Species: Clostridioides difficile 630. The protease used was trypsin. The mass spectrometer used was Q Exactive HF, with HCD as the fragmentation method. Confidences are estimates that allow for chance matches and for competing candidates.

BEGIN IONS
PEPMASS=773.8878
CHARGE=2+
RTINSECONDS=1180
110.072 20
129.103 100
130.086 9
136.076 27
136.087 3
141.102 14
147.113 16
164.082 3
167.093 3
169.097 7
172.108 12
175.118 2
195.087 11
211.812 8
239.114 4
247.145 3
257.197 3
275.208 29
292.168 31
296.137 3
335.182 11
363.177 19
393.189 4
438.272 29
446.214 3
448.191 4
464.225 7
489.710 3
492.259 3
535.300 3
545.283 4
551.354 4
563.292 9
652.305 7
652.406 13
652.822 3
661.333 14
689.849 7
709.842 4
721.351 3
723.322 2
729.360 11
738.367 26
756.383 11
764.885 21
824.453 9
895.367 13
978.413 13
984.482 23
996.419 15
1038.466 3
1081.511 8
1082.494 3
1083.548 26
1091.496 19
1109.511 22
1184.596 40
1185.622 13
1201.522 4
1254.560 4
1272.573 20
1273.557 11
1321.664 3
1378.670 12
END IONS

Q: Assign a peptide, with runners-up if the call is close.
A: APGHTVC[Carbamidomethyl]GDTIYKK, high, 99%

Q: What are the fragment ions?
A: 110.072 = imm(H), 129.103 = y1-H2O, 130.086 = y1-NH3, 136.076 = imm(Y), 141.102 = a2, 147.113 = y1, 167.093 = internal GH-CO, 169.097 = b2, 195.087 = internal GH, 239.114 = internal HT, 257.197 = y2-H2O, 275.208 = y2, 292.168 = internal YK, 296.137 = internal GHT, 335.182 = a4, 363.177 = b4, 393.189 = internal PGHT, 438.272 = y3, 446.214 = b5-H2O, 448.191 = b9 2+, 464.225 = b5, 489.710 = b10-H2O 2+, 492.259 = internal PGHTV, 535.300 = a6, 545.283 = b6-H2O, 551.354 = y4, 563.292 = b6, 652.406 = y5, 652.822 = y11-NH3 2+, 661.333 = y11 2+, 689.849 = y12 2+, 723.322 = b7, 729.360 = y13-H2O 2+, 738.367 = y13 2+, 764.885 = prec-H2O 2+, 824.453 = y7, 895.367 = b9, 978.413 = b10-H2O, 984.482 = y8, 996.419 = b10, 1081.511 = a11, 1083.548 = y9, 1091.496 = b11-H2O, 1109.511 = b11, 1184.596 = y10, 1254.560 = b12-H2O, 1272.573 = b12, 1321.664 = y11, 1378.670 = y12

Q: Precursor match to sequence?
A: The theoretical m/z is 773.8878, which gives an error of +0.1 ppm.

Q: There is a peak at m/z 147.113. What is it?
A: The signal at m/z 147.113 corresponds to y1, namely the last residue (K), charge 1+.

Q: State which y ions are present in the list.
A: y1, y2, y3, y4, y5, y7, y8, y9, y10, y11, y12 and y13.

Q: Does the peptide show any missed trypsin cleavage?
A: missed=1; after K13.